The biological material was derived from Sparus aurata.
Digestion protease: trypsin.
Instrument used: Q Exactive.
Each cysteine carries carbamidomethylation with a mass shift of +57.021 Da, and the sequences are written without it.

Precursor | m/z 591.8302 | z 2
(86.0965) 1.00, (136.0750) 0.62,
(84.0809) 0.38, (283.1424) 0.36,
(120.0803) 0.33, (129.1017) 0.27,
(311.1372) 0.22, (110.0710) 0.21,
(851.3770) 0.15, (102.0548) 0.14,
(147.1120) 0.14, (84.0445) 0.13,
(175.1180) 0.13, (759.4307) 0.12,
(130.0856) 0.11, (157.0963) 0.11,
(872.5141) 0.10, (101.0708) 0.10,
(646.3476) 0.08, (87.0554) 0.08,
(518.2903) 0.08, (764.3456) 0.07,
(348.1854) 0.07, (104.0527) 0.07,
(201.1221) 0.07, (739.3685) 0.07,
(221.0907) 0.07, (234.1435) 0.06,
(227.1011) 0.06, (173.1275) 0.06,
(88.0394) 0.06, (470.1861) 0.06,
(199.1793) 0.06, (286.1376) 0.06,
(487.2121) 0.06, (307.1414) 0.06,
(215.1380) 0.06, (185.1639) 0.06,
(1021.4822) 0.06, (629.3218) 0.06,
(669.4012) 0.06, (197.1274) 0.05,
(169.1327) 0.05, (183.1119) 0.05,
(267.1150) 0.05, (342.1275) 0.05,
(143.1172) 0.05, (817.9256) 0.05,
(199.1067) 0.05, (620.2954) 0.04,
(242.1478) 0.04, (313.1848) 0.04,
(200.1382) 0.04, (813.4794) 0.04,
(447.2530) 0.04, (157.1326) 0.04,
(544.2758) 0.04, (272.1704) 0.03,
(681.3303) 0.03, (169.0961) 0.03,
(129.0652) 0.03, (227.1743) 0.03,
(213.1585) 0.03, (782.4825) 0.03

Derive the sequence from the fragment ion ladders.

A precursor at m/z 591.8302 with charge 2+ means a neutral mass of 1181.646 Da.

y-ion ladder, read starting at the C-terminus, from H2O plus a proton (19.018):
y1 147.1120: +128.0942 = K
y2 234.1435: +87.0315 = S
y3 348.1854: +114.0419 = N
y4 447.2530: +99.0676 = V
y5 518.2903: +71.0373 = A
y6 646.3476: +128.0573 = Q
y7 759.4307: +113.0831 = L/I
y8 872.5141: +113.0834 = L/I
The last y ion falls 310.14 short of MH+, which corresponds to a gap (could be F + Y, in either order)

From these steps alone: [310.14 Da]LLQAVNSK. Leu and Ile weigh the same, so both are written L.

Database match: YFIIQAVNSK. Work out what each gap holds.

310.14 = YF (calculated 310.132)
Its calculated mass is 1181.644 Da, and the precursor gives 1181.646.

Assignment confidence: near certain, 99%
Annotation: immonium L/I = 86.10; immonium Y = 136.08; immonium K-NH3 = 84.08; a2 = 283.14; immonium F = 120.08; y1-H2O = 129.10; b2 = 311.14; y1 = 147.11; immonium Q-NH3 = 84.04; y7 = 759.43; y1-NH3 = 130.09; y8 = 872.51; immonium Q = 101.07; y6 = 646.35; immonium N = 87.06; y5 = 518.29; y3 = 348.19; y2 = 234.14; internal II-CO = 199.18; y6-NH3 = 629.32; internal IQ = 242.15; internal IQA = 313.18; y4 = 447.25; internal II = 227.17